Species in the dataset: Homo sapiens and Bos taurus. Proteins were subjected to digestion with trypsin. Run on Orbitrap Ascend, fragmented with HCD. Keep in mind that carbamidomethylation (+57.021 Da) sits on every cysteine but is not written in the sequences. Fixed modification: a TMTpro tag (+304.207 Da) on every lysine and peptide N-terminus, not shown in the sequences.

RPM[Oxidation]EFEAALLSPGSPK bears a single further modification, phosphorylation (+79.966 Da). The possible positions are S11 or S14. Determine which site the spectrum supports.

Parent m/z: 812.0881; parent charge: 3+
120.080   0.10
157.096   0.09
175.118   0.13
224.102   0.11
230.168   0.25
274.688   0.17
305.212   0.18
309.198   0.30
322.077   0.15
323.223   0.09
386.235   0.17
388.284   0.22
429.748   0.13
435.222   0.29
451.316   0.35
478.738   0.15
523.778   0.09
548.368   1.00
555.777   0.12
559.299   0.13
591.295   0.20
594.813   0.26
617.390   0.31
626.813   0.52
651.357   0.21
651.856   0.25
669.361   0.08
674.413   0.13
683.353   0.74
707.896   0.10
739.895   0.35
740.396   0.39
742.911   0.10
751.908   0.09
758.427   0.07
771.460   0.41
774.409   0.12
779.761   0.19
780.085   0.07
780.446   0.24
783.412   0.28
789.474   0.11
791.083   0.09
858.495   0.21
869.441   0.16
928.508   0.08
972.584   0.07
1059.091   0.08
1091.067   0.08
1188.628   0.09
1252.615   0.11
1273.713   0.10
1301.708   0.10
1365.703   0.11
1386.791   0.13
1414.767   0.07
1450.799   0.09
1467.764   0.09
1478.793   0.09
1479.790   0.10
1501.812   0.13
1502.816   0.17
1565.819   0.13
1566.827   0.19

Supporting ion data: y5++ at 435.222, b11++ at 783.412 and y5 at 869.441. Fit: S14, not S11. It sits on S14: RPM[Oxidation]EFEAALLSPGS[Phospho]PK.

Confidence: 99%
Labelled peaks:
120.080 immonium F
274.688 y2++
305.212 cleaved tag
309.198 y3-H3PO4++
322.077 PGS[Phospho] internal
386.235 y5-H3PO4++
429.748 y6-H3PO4++
435.222 y5++
451.316 y1
478.738 y6++
548.368 y2
555.777 b6++
591.295 b7++
617.390 y3-H3PO4
626.813 b8++
674.413 y4-H3PO4
683.353 b9++
739.895 b10++
740.396 b10++ isotope
771.460 y5-H3PO4
774.409 b11-H2O++
783.412 b11++
858.495 y6-H3PO4
869.441 y5
1188.628 b8-CH4SO
1252.615 b8
1301.708 b9-CH4SO
1365.703 b9
1450.799 a10
1478.793 b10
1479.790 b10 isotope
1501.812 b11-CH4SO
1502.816 b11-CH4SO isotope
1565.819 b11
1566.827 b11 isotope